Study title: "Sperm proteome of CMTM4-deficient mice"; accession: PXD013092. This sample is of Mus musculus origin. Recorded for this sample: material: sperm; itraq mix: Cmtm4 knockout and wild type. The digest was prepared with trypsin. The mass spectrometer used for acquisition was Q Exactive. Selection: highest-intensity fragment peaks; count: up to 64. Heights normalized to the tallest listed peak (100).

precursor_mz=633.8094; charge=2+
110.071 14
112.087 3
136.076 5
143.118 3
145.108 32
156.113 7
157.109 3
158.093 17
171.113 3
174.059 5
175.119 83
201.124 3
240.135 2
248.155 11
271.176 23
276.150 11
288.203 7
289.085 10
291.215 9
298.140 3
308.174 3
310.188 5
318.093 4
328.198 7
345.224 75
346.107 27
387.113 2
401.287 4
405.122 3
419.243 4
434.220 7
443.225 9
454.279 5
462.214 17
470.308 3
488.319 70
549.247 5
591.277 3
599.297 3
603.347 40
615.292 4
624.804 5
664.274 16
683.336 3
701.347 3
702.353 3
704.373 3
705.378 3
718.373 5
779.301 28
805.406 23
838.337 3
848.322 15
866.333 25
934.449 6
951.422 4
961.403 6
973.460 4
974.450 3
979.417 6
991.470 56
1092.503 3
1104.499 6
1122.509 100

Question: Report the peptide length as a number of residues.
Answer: It has 10 residues.

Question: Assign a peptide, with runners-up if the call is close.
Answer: {"(itraq4)-MGESDDSILR": "secure, 99%"}

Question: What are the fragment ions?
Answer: 175.12 (y1), 488.32 (y4), 991.47 (y9), 603.35 (y5), 145.11 (tag ion), 779.30 (b6), 866.33 (b7), 271.18 (y2-17), 805.41 (y7), 158.09 (y1-17), 462.21 (b3), 664.27 (b5), 848.32 (b7-18), 248.16 (a1), 276.15 (b1), 434.22 (a3), 288.20 (y2), 934.45 (y8), 961.40 (b8-18), 979.42 (b8), 549.25 (b4), 718.37 (y6), 624.80 (prec-18^2), 318.09 (internal SDD), 401.29 (y3), 973.46 (y9-18), 951.42 (a8), 112.09 (immonium R-17), 838.34 (a7), 701.35 (y6-17), 201.12 (internal SI), 1092.50 (b9), 470.31 (y4-18), 974.45 (y9-17), 157.11 (y1-18)